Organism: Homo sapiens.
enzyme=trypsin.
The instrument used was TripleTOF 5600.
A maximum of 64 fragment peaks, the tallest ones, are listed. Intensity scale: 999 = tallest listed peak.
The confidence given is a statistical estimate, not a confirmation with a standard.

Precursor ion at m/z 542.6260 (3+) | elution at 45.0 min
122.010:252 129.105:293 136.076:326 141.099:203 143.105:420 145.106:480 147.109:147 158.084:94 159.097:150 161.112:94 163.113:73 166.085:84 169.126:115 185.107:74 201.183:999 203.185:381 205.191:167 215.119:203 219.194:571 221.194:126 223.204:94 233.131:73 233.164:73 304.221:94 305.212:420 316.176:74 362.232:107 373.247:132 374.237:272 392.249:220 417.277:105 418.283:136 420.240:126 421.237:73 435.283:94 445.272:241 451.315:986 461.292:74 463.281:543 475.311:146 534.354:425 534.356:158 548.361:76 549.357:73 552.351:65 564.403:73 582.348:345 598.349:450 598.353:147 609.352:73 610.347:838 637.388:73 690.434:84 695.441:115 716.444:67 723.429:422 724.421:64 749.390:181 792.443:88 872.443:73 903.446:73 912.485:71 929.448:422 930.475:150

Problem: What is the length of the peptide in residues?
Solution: 9 residues long.

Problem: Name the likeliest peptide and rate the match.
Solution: [+304.2054]-SAFLC[+45.9877]GVM[+15.9949]K[+304.2054]
Confidence: very strong

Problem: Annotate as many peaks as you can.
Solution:
451.315 y1
610.347 b3
463.281 b2
534.354 y2-CH4SO
929.448 b6
723.429 b4
305.212 whole tag
582.348 a3
445.272 b2-H2O
392.249 b1
598.353 y2
695.441 a4
435.283 a2
872.443 b5
903.446 y5

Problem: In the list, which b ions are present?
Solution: b1, b2, b3, b4, b5 and b6.

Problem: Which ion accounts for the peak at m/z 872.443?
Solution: m/z 872.443 is labelled b5, which refers to the first 5 residues (SAFLC), charge 1+.